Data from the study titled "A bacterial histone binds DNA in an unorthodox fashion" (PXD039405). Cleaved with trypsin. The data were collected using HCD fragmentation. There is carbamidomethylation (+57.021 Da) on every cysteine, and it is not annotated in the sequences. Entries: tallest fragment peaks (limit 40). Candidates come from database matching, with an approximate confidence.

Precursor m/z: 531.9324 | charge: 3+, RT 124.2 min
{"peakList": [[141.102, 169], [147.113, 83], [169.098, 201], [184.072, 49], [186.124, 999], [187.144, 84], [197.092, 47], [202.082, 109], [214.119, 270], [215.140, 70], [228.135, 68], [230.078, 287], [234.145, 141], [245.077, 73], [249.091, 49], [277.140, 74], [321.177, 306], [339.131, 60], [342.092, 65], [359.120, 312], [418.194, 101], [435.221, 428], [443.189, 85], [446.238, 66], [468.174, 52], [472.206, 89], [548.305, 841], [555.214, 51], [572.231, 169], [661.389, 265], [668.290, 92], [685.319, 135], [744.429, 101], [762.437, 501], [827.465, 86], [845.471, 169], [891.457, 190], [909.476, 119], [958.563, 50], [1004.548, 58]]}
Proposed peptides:
- NVNDELM[Oxidation]TLLNSSK (0.99)
Modifications: oxidation on M7; Calculated monoisotopic mass: 1592.7716 Da; Intensity explained: 89%; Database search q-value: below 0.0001; Observed mass: 1592.775 Da; Residues whose order the peaks leave open: N1-V2, N3-D4
Ion assignments:
m/z 147.113: y1
m/z 184.072: int(NS-H2O)
m/z 186.124: a2
m/z 187.144: int(TL-CO)
m/z 197.092: b2-NH3
m/z 202.082: int(NS)
m/z 214.119: b2
m/z 215.140: int(TL)
m/z 228.135: int(LN)
m/z 230.078: int(ND)
m/z 234.145: y2
m/z 245.077: int(DE)
m/z 249.091: int(M[Oxidation]T)
m/z 321.177: y3
m/z 359.120: int(NDE)
m/z 418.194: y4-NH3
m/z 435.221: y4
m/z 443.189: b4
m/z 446.238: y8-H2O++
m/z 472.206: int(NDEL)
m/z 548.305: y5
m/z 572.231: b5
m/z 661.389: y6
m/z 668.290: b6-NH3
m/z 685.319: b6
m/z 744.429: y7-H2O
m/z 762.437: y7
m/z 845.471: y8-CH4SO
m/z 891.457: y8-H2O
m/z 909.476: y8
m/z 958.563: y9-CH4SO
m/z 1004.548: y9-H2O